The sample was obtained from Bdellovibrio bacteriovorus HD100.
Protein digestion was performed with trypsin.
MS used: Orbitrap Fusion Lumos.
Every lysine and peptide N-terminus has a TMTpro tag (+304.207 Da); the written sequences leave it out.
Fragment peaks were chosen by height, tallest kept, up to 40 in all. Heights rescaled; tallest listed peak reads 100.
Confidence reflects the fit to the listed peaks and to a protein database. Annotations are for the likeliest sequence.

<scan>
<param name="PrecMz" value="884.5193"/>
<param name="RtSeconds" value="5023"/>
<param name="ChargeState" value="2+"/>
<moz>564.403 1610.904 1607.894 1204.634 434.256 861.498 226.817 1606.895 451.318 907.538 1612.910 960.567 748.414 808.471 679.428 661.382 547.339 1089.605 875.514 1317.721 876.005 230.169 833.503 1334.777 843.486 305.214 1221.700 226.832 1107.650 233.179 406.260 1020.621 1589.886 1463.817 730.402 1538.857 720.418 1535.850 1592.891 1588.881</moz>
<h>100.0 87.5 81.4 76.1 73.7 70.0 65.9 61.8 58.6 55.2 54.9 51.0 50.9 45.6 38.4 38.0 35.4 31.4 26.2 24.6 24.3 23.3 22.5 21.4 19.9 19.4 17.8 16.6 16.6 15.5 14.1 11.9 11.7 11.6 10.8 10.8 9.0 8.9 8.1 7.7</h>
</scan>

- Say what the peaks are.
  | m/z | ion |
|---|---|
| 451.318 | y1 +K |
| 564.403 | y2 +L |
| 679.428 | y3 +D |
| 808.471 | y4 +E |
| 907.538 | y5 +V |
| 1020.621 | y6 +I |
| 1107.650 | y7 +S |
| 1221.700 | y8 +N |
| 1334.777 | y9 +L |
| 434.256 | b1 +E |
| 547.339 | b2 +L |
| 661.382 | b3 +N |
| 748.414 | b4 +S |
| 861.498 | b5 +I |
| 960.567 | b6 +V |
| 1089.605 | b7 +E |
| 1204.634 | b8 +D |
| 1317.721 | b9 +L |
| 730.402 | b4-H2O |
| 843.486 | b5-H2O |
| 406.260 | a1 |
| 720.418 | a4 |
| 833.503 | a5 |
| 875.514 | parent-H2O++ |
| 876.005 | parent-NH3++ |
| 305.214 | whole tag |

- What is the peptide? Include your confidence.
  ELNSIVEDLK (99%)

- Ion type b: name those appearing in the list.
  b1, b2, b3, b4, b5, b6, b7, b8 and b9.

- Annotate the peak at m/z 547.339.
  mz=547.339; ion=b2; description=the first 2 residues (EL), charge 1+